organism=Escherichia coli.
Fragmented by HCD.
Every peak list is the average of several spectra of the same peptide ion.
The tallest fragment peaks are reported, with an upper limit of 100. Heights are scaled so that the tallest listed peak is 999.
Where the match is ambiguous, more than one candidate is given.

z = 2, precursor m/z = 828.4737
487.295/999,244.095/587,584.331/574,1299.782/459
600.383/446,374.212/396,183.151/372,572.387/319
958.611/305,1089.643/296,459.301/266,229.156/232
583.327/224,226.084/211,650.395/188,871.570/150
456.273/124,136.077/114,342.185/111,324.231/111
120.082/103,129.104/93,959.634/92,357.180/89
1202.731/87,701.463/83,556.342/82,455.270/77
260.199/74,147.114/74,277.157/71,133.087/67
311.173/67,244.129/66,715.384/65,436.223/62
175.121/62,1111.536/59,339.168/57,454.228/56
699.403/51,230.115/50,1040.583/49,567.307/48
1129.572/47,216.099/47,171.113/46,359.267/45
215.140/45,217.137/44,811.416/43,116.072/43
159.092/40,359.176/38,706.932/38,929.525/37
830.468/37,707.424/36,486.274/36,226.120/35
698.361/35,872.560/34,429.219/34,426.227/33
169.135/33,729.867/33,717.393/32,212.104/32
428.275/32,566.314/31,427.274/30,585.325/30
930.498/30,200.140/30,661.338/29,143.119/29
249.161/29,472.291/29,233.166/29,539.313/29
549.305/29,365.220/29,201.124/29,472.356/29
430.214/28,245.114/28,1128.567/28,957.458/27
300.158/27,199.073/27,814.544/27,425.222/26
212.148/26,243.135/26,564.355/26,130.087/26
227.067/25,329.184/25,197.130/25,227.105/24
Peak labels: 147.114 [y1], 260.199 [y2], 359.267 [y3], 472.356 [y4], 701.463 [y6], 814.544 [y7], 871.570 [y8], 958.611 [y9], 1089.643 [y10], 1202.731 [y11], 1299.782 [y12], 650.395 [y12 2+], 706.932 [y13 2+], 244.095 [b2], 357.180 [b3], 454.228 [b4], 698.361 [b6], 129.104 [y1-H2O], 130.087 [y1-NH3], 226.084 [b2-H2O], 227.067 [b2-NH3], 339.168 [b3-H2O], 436.223 [b4-H2O], 549.305 [b5-H2O], 216.099 [a2], 329.184 [a3], 324.231 [internal LPL], 342.185 [internal PLM], 429.219 [internal PLMS], 455.270 [internal LPLM], 707.424 [y13 2+ isotope], 872.560 [y8 isotope]
Candidates:
#1 ENLPLMSGLTQLVLK 0.99
Calculated mass: 1654.9328 Da; Share of listed intensity explained: 36%; Backbone bonds with an ion: 12 of 14